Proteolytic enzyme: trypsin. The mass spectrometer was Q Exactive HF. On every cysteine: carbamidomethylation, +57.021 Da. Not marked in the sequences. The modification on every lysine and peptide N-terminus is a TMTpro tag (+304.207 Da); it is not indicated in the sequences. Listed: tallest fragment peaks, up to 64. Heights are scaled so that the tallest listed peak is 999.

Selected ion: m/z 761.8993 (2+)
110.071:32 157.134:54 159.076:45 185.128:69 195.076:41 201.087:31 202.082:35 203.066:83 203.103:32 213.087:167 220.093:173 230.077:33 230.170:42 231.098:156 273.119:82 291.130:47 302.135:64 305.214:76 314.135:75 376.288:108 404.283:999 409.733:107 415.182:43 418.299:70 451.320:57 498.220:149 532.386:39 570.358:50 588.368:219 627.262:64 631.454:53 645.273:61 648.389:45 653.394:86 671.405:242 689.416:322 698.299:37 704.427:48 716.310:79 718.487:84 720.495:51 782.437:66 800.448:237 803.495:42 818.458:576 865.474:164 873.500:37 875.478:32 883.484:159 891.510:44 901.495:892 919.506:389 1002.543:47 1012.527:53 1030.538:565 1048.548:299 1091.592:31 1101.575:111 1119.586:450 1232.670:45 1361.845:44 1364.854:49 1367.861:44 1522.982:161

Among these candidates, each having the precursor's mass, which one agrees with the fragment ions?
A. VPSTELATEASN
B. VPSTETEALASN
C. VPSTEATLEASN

Option B: VPSTETEALASN. Compare the matched b and y ions: 7 for A, 10 for B and 7 for C.

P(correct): 99%
Ion assignments:
- 157.134: int AL-CO
- 159.076: int AS
- 185.128: int AL
- 201.087: int EA
- 202.082: y2-H2O
- 203.066: y2-NH3
- 203.103: int TE-CO
- 213.087: int TE-H2O
- 220.093: y2
- 231.098: int TE
- 273.119: y3-H2O
- 291.130: y3
- 302.135: int TEA
- 305.214: cleaved tag
- 376.288: a1
- 404.283: b1
- 415.182: int PSTE
- 570.358: b3-H2O
- 588.368: b3
- 645.273: int PSTETE
- 671.405: b4-H2O
- 689.416: b4
- 800.448: b5-H2O
- 818.458: b5
- 891.510: a6
- 901.495: b6-H2O
- 919.506: b6
- 1030.538: b7-H2O
- 1048.548: b7
- 1091.592: a8
- 1101.575: b8-H2O
- 1119.586: b8
- 1232.670: b9